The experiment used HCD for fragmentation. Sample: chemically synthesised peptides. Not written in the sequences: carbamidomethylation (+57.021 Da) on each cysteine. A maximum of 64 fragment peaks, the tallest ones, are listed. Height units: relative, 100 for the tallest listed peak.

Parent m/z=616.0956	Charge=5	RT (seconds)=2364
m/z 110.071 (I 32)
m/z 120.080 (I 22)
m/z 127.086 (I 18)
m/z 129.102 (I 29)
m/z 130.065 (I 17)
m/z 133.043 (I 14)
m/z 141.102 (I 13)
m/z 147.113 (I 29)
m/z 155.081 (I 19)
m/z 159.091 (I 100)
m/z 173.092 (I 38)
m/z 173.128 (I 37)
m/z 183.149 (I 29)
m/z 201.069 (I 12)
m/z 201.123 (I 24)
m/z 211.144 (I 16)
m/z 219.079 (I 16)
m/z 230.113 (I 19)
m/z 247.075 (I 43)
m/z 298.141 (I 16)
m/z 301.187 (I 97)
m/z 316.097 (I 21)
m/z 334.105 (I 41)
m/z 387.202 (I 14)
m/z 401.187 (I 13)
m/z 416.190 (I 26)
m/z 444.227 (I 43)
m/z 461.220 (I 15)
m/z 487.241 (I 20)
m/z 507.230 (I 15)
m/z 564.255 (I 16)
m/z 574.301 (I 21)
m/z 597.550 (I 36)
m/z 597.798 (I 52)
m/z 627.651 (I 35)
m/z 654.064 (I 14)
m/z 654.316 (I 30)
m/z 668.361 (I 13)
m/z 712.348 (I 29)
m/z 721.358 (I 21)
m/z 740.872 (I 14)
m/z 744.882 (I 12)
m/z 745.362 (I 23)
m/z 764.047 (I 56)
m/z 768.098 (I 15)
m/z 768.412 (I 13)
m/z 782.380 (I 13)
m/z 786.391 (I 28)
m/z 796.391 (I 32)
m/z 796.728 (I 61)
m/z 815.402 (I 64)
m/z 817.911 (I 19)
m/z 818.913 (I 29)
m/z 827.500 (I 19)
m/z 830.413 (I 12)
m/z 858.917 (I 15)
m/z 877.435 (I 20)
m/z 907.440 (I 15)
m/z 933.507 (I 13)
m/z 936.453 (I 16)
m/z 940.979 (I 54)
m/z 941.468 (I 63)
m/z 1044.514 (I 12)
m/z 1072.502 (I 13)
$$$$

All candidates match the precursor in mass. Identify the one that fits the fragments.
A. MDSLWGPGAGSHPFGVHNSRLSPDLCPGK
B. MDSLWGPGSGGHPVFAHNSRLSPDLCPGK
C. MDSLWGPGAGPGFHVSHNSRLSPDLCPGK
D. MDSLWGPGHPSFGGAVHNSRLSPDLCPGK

Best fit: A
For the b and y ions, the match counts are 17 for A, 13 for B, 14 for C and 13 for D.

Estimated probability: 99%
Annotated peaks: imm(H) (110.071) | imm(F) (120.080) | internal GP-CO (127.086) | y1-H2O (129.102) | imm(C(cam)) (133.043) | y1 (147.113) | internal GP (155.081) | imm(W) (159.091) | internal SL-CO (173.128) | internal SL (201.123) | a2 (219.079) | b2 (247.075) | y3 (301.187) | b3-H2O (316.097) | b3 (334.105) | internal SLW (387.202) | internal SLWG (444.227) | y4 (461.220) | internal PGAGSH (507.230) | y5 (574.301) | y17(3+) (627.651) | y20(3+) (721.358) | y13(2+) (740.872) | y22(3+) (764.047) | y7 (786.391) | y23(3+) (796.391) | b23(3+) (796.728) | y24(3+) (815.402) | y15(2+) (818.913) | y25(3+) (877.435) | y17(2+) (940.979) | y19-NH3(2+) (1044.514)